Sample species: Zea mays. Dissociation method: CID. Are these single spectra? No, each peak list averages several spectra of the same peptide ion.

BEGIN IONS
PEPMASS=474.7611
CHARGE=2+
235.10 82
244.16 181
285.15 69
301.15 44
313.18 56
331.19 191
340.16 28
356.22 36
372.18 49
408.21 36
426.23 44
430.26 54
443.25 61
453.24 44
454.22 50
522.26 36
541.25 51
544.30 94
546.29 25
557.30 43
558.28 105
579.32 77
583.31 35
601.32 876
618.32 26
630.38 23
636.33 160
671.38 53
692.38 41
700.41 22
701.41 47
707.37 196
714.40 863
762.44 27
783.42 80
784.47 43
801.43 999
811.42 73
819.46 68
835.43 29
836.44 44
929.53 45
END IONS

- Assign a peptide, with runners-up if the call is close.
  FSLGNVSPK (99%)

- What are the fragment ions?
  * 244.16 = y2 +PK
* 331.19 = y3 +S
* 430.26 = y4 +V
* 544.30 = y5 +N
* 601.32 = y6 +G
* 714.40 = y7 +L
* 801.43 = y8 +S
* 235.10 = b2 +FS
* 618.32 = b6
* 313.18 = y3-H2O
* 583.31 = y6-H2O
* 783.42 = y8-H2O
* 285.15 = LGN internal
* 301.15 = NVS internal
* 372.18 = SLGN internal